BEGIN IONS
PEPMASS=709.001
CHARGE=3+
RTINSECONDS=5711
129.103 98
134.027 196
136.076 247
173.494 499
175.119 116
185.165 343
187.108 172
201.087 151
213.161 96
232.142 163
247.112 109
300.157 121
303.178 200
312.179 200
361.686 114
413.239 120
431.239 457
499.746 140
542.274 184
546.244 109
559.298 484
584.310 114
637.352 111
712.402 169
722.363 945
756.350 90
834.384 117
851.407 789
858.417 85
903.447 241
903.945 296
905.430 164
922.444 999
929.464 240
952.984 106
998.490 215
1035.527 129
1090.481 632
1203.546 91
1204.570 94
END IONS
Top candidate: IGELK(cm)SGDAC(cm)IAEYQQAGR 0.70
Precursor neutral mass: 2123.981 Da
Ion assignments: 136.08 Imm-Y; 175.12 y(1); 201.09 internal AE; 232.14 y(2); 300.16 b(3); 303.18 y(3); 361.69 y(6)^2; 413.24 b(4); 431.24 y(4); 542.27 y(5)-NH3; 559.30 y(5); 722.36 y(6); 834.38 y(7)-NH3; 851.41 y(7); 922.44 y(8); 929.46 b(9); 1035.53 y(9); 1090.48 b(10)

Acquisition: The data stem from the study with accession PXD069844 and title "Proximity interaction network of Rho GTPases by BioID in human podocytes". Species sampled: Homo sapiens. The sample: material: immortalized podocytes, streptavidin pulldown; treatment: BioID bait Rac1; genotype: wild type. Peptides were generated by digestion with trypsin. MS used: Orbitrap Fusion.